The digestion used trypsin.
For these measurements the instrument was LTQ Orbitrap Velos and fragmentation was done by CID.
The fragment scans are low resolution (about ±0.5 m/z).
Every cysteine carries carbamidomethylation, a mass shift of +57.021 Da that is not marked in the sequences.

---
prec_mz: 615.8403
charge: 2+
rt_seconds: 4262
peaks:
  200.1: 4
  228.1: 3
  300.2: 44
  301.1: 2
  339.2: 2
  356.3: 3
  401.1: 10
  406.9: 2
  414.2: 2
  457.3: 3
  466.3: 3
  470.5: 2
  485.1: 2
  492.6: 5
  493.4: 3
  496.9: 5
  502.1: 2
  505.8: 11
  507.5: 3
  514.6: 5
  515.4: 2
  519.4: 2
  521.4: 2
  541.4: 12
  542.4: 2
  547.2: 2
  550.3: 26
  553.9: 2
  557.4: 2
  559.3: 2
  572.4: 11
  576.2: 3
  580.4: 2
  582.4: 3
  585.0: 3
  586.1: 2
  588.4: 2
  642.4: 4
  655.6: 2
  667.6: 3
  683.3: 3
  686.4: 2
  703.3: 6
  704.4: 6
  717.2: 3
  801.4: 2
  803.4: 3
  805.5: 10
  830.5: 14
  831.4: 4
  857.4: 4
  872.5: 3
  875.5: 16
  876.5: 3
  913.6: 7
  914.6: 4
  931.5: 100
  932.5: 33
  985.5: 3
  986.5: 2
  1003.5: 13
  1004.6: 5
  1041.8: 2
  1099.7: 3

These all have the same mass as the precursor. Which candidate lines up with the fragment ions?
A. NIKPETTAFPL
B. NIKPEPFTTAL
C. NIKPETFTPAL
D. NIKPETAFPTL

(C)

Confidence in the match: 99%
Labelled peaks: a2 = 200.1; b2 = 228.1; y3 = 300.2; b3-NH3 = 339.2; b3 = 356.3; y4 = 401.1; b9-H2O²⁺ = 505.8; b10-H2O²⁺ = 541.4; b5 = 582.4; b6 = 683.3; b7 = 830.5; b7 M+1 = 831.4; y8-H2O = 857.4; y8 = 875.5; y8 M+1 = 876.5; b8 = 931.5; b8 M+1 = 932.5; y9-H2O = 985.5; y9 = 1003.5; y9 M+1 = 1004.6